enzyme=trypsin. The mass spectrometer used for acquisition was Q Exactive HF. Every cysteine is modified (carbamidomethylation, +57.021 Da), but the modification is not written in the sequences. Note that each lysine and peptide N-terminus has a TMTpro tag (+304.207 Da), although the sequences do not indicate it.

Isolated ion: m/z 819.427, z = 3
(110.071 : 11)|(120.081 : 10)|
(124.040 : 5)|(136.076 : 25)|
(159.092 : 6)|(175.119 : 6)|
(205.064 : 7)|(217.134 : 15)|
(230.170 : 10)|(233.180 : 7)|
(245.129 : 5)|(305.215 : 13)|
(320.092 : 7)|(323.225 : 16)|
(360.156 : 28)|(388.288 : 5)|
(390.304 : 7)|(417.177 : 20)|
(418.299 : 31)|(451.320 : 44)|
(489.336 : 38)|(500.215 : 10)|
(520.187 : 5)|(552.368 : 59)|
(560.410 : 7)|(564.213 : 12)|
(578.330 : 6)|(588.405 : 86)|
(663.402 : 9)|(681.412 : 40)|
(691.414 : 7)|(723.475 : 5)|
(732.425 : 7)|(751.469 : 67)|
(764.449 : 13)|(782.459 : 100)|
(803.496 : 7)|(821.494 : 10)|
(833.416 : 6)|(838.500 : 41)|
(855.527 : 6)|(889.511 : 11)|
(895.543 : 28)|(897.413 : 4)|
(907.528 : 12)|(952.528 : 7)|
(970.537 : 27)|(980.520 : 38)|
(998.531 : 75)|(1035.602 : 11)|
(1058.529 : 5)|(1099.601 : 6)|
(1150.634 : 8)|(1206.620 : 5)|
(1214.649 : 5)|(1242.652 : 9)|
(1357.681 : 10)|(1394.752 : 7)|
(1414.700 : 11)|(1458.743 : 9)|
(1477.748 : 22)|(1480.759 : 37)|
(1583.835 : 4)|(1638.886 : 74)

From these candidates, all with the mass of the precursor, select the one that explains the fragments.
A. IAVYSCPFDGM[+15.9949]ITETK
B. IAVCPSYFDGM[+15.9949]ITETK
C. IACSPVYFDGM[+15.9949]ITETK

A - IAVYSCPFDGM[+15.9949]ITETK. Ion types: b and y; matched: 16 for A, 13 for B and 12 for C.

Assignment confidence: secure, 99%
Fragment matches:
120.081 immonium F
136.076 immonium Y
205.064 internal-GM[+15.9949]
217.134 internal-PF-CO
245.129 internal-PF
305.215 intact tag
320.092 internal-DGM[+15.9949]
360.156 internal-PFD
390.304 a1
417.177 internal-PFDG
418.299 b1
451.320 y1
489.336 b2
520.187 internal-CPFD
552.368 y2
560.410 a3
564.213 internal-PFDGM[+15.9949]
588.405 b3
663.402 y3-H2O
681.412 y3
723.475 a4
751.469 b4
764.449 y4-H2O
782.459 y4
838.500 b5
895.543 y5
970.537 a6
980.520 b6-H2O
998.531 b6
1035.602 y7-CH4SO
1099.601 y7
1150.634 y8-CH4SO
1242.652 b8
1357.681 b9
1394.752 y10-CH4SO
1414.700 b10
1458.743 y10